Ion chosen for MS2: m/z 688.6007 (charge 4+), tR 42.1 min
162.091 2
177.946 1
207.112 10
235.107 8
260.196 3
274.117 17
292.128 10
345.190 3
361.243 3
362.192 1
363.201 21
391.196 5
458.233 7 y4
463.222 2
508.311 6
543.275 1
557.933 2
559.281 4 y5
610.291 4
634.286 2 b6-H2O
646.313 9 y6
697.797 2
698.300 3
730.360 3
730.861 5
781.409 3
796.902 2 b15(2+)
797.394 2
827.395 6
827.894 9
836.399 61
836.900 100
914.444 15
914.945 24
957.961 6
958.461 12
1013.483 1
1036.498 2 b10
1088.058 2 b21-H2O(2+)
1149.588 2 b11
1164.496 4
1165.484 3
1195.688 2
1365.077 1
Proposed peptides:
- EQGHTVIGVDLKEGEVVSDLSTPEGR, probability 0.60
Measured neutral mass: 2750.374 Da

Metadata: Species of origin: Mycolicibacterium smegmatis. Sample conditions: material: cells; genotype: wild type (untagged); time: stationary phase (24 h); medium: Middlebrook 7H9 with 0.2% glycerol and 0.05% Tween 80; extract: anti-FLAG immunoprecipitation eluate. The protease used was trypsin. Data were collected with HCD fragmentation on Orbitrap Fusion Lumos.